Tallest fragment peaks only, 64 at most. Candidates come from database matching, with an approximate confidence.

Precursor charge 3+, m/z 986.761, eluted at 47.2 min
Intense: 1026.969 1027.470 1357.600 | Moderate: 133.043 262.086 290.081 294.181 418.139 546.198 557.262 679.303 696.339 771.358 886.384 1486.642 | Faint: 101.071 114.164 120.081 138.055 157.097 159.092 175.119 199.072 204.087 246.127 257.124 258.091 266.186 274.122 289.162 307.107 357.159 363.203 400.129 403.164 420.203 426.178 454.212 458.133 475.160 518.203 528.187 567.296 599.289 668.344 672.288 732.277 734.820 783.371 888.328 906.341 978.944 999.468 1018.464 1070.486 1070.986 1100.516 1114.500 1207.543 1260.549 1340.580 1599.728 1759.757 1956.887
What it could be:
1. C[Carbamidomethyl]EQGAWSSPPVC[Carbamidomethyl]LEPC[Carbamidomethyl]TIDVDHMNR	very strong
Elemental formula: C122H188N36O42S4 | Share of listed intensity explained: 89% | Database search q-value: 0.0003 | Measured neutral mass: 2957.261 Da | Residues whose order the peaks leave open: C1-E2, P9-V11
Labelled peaks: Imm-Q 101.071 | a1 133.043 | Imm-W 159.092 | y1 175.119 | internal C[Carbamidomethyl]L-CO 246.127 | internal QGA 257.124 | internal PC[Carbamidomethyl] 258.091 | a2 262.086 | internal C[Carbamidomethyl]L 274.122 | y2 289.162 | b2 290.081 | internal PPV 294.181 | internal PVC[Carbamidomethyl] 357.159 | b3-H2O 400.129 | internal C[Carbamidomethyl]LE 403.164 | b3 418.139 | y3 420.203 | internal PPVC[Carbamidomethyl] 454.212 | b4-NH3 458.133 | b4 475.160 | a5 518.203 | b5-H2O 528.187 | b5 546.198 | y4 557.262 | internal PPVC[Carbamidomethyl]L 567.296 | internal PVC[Carbamidomethyl]LE 599.289 | y5 672.288 | y11++ 679.303 | internal PPVC[Carbamidomethyl]LE 696.339 | b6 732.277 | y12-H2O++ 734.820 | y6 771.358 | y7 886.384 | b8-H2O 888.328 | b8 906.341 | y8 999.468 | y17-NH3++ 1018.464 | y17++ 1026.969 | y17++ 13C 1027.470 | y18++ 1070.486 | y18++ 13C 1070.986 | y9 1100.516 | y10 1260.549 | y11-NH3 1340.580 | y11 1357.600 | y12 1486.642 | y13 1599.728 | y14 1759.757

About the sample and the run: Source species: Mus musculus. Sample conditions: material: blood plasma. Cleavage enzyme: trypsin. Tandem mass spectra were obtained by HCD.